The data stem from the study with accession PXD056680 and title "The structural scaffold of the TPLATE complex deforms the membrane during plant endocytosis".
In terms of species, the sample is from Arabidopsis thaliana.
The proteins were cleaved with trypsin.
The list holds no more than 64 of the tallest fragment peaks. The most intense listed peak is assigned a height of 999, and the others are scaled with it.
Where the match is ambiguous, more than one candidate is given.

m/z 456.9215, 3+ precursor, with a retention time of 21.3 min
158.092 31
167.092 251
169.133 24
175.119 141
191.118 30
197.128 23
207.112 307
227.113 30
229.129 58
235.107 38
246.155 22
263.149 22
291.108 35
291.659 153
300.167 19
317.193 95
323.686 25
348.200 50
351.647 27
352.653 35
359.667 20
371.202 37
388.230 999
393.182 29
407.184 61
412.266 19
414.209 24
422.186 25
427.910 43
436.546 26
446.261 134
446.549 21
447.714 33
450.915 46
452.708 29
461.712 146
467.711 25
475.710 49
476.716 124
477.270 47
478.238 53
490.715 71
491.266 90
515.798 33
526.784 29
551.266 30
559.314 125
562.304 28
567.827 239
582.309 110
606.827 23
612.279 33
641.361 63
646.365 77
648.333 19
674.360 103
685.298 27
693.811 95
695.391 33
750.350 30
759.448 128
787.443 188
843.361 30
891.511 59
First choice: SFSRPVLH[+57.0215]AAAR
P(correct): 0.90
PTMs: carbamidomethylation on H8; Error: +0.3 ppm; Bond coverage: 9 of 11; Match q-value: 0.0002; Measured neutral mass: 1367.743 Da
Explained peaks:
y1-NH3+: 158.092
internal-PV-CO: 169.133
y1+: 175.119
internal-PV: 197.128
a2+: 207.112
y2-NH3+: 229.129
b2+: 235.107
y2+: 246.155
y5++: 291.659
y3-NH3+: 300.167
y3+: 317.193
y6++: 348.200
y4-NH3+: 371.202
y4+: 388.230
y11+++: 427.910
y8++: 446.261
prec-H2O+++: 450.915
b4+: 478.238
b8++: 491.266
y9-NH3++: 515.798
b9++: 526.784
y10-NH3++: 559.314
b10++: 562.304
y10++: 567.827
y5+: 582.309
y11++: 641.361
a6+: 646.365
b6+: 674.360
y6+: 695.391
a7+: 759.448
b7+: 787.443
y8+: 891.511